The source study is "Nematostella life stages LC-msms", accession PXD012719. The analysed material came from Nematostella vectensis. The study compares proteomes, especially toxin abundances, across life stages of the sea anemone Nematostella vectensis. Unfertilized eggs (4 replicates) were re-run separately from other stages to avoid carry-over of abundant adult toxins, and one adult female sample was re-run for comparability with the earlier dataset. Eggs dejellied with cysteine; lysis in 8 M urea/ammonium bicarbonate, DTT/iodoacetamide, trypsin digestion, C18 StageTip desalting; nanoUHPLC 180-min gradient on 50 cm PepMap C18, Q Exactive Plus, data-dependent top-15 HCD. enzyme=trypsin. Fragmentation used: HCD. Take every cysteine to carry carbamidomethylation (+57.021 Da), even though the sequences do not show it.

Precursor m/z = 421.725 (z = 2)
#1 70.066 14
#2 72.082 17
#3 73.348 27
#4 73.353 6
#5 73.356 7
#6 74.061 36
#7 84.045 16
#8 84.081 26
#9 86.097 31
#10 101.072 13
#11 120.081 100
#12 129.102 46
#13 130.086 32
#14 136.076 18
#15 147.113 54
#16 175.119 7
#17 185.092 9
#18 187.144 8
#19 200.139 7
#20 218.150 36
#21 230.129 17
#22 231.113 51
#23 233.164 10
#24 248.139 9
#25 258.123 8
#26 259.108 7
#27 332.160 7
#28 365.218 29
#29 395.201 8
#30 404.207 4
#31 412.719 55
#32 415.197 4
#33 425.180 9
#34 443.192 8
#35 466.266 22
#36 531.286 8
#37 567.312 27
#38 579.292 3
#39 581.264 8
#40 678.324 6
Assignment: QFTTFAK
Match confidence: 99%
Chemical formula: C40H59N9O11
Share of listed intensity explained: 65%
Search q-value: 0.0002
Precursor neutral mass: 841.435 Da
Residues whose order the peaks leave open: Q1-F2
Annotated peaks: 120.081 is imm. F, 412.719 is prec-H2O^2, 147.113 is y1, 129.102 is y1-H2O, 74.061 is imm. T, 218.150 is y2, 130.086 is y1-NH3, 365.218 is y3, 567.312 is y5, 84.081 is imm. K-NH3, 466.266 is y4, 84.045 is imm. Q-NH3, 101.072 is a1, 248.139 is a2, 258.123 is b2-H2O, 200.139 is y2-H2O, 259.108 is b2-NH3, 678.324 is b6-H2O